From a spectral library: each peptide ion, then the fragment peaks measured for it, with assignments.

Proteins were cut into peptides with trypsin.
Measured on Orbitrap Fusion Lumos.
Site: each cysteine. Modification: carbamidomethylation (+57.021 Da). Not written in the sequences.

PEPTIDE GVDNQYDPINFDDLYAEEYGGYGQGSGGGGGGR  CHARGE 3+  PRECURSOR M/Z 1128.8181
173.092 31 int(AE-28)
175.119 59 y1
183.149 49 int(PI-28)
201.086 66 int(AE)
204.086 23
211.144 36 int(PI)
214.118 103
221.091 24 int(YG)
230.076 34 int(DN)
234.124 30 int(NF-28)
235.107 40 int(YA)
241.082 28 int(EE-18)
243.109 36 int(NQ)
247.107 40
249.158 24
259.094 36 int(EE)
262.118 37 int(NF)
272.126 23 b3
278.113 37 int(YGG)
325.188 50 int(PIN)
327.203 59
329.155 27 y4-17
330.129 32 int(AEE)
341.149 36
344.145 26 int(DDL)
358.138 42 int(DNQ)
378.130 41 int(FDD)
386.172 54 b4
389.145 32
403.201 79 y5
407.153 26 int(QYD)
460.227 43 y6
463.213 25
492.178 60
493.194 29 int(YAEE)
497.201 55 b5-17
514.226 62 b5
517.249 216 y7
570.246 30
587.273 73
588.285 22
604.279 95 y8
605.268 43
615.248 36
626.267 29
632.270 41
644.278 47 y9-17
660.264 48 b6-17
661.301 433 y9
677.289 38 b6
685.288 43
702.311 165 int(PINFDD)
768.332 27
771.344 25 y10-18
772.328 60 y10-17
775.294 60 b7-17
787.393 25
789.362 97 y10
790.355 30
792.314 91 b7
811.345 31
815.388 33
817.338 27
829.357 88 y11-17
846.381 730 y11
945.476 34
961.434 30
968.393 26
978.455 27
985.405 41
986.437 28
1002.454 79 b9
1009.447 204 y12
1032.459 31
1049.468 42
1050.445 28
1066.468 332 y13
1068.464 36
1100.466 35
1105.468 62 y14-18
1107.522 35
1117.485 34
1123.485 999 y14
1220.660 28
1269.559 52
1286.555 534 y15
1398.576 37 y16-17
1415.592 235 y16
1417.612 44
1432.693 34
1493.619 46 b13
1527.583 38
1544.642 197 y17
1546.622 39
1580.625 33
1615.674 78 y18
1616.690 102 y18+i
1617.671 51
1778.722 42 y19
1779.769 54
Assignment confidence: 99%

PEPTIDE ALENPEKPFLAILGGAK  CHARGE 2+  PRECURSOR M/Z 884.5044
147.112 65 y1
157.134 172 a2
167.093 25
169.133 27
175.119 47
181.097 268
185.128 250 b2
197.128 32
199.107 67 int(PE-28)
211.144 42
212.103 41 int(NP)
217.135 28 int(PF-28)
218.149 39 y2
226.083 51 int(EN-18)
227.103 142 int(PE)
228.134 35 int(LGG)
240.134 59
244.092 67 int(EN)
245.128 78 int(PF)
249.124 24
275.172 67 y3
310.212 32
314.172 74 b3
323.140 35
324.120 56
332.193 258 y4
337.191 58
341.146 51 int(ENP)
355.198 227 int(PEK)
358.213 91 int(PFL)
365.191 28
383.193 31
428.215 54 b4
429.250 251 int(PFLA)
445.278 235 y5
469.240 25 int(NPEK)
487.253 24
508.239 27 b5-17
514.338 30
523.299 26
530.274 33
542.334 148 int(PFLAI)
554.328 65
558.360 150 y6
571.356 179
597.336 26
599.342 25
609.278 49
629.397 124 y7
637.279 71 b6-17
644.353 46
654.309 34 b6
655.417 52 int(PFLAIL)
670.427 44
684.438 77
712.407 63 int(PEKPFL)
722.359 48
742.480 71 y8
750.358 91
783.445 118 y15-18(2+)
797.524 54
840.488 56
864.401 65
889.546 69 y9
896.519 82
897.507 45
898.569 97
935.473 63
963.465 154
968.590 40
986.601 999 y10
999.619 69
1009.595 47
1010.579 27
1026.534 26 b9
1038.633 24
1039.618 26
1056.640 411
1060.515 42
1067.603 46
1113.694 65
1114.692 163 y11
1127.672 374
1139.606 31 b10
1159.586 84
1194.673 31
1210.647 99 b11
1243.741 64 y12
1264.722 51
1272.669 35
1321.762 25
1323.735 45 b12
1340.791 368 y13
1378.773 146
1386.714 83
1453.823 65
1491.865 30
1687.993 41
1688.984 49
1767.979 237
Assignment confidence: 99%

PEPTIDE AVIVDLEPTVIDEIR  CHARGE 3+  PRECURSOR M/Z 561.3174
143.118 258 a2
147.113 59
157.133 35
169.134 27
171.113 241 b2
175.119 132 y1
178.245 44
181.098 40 int(PT-18)
183.149 45
185.128 35
185.165 106 int(VI-28)
188.074 45
197.129 28
199.107 50 int(PT)
201.088 38
201.123 127 int(TV)
213.160 63 int(VI)
215.103 33 int(VD)
215.139 22 int(LE-28)
226.082 47
229.118 105 int(DL)
233.095 47
233.165 36
234.145 33
238.117 22
239.176 33
243.134 52 int(LE)
244.093 76
246.156 35
251.149 21
260.197 37
261.089 24
262.139 31
267.150 36
271.176 37 y2-17
280.167 47 int(PTV-18)
284.198 143 b3
288.203 164 y2
298.176 44 int(PTV)
300.158 32
308.172 39
311.171 37
317.176 86
326.171 34
328.187 261 int(IVD)
333.200 26
339.165 42
349.172 28
357.176 23
358.162 104 int(DLE)
361.210 18
377.194 23
399.228 54
417.247 182 y3
429.198 30
432.236 87
441.274 22 int(IVDL)
457.229 65 int(VDLE)
471.245 28 int(IDEI)
498.293 79 b5
509.578 41
512.310 44
524.259 37
528.267 47
532.274 423 y4
537.274 29
547.273 79
570.316 61
617.156 21
618.316 309
627.336 23
637.320 28
641.355 33
645.357 658 y5
666.825 39
740.419 33 b7
744.426 373 y6
765.384 275
797.490 122
826.444 54
835.409 29
845.470 284 y7
855.455 102
856.472 42
878.467 130
924.515 416 y8-18
926.506 30
942.522 999 y8
992.517 30
1053.558 100 y9-18
1071.573 48 y9
1072.558 31
1106.608 29
1184.670 34
1185.657 24
1235.649 42
1281.680 80 y11-18
1299.690 118 y11
1421.719 111
1550.766 89
Assignment confidence: 99%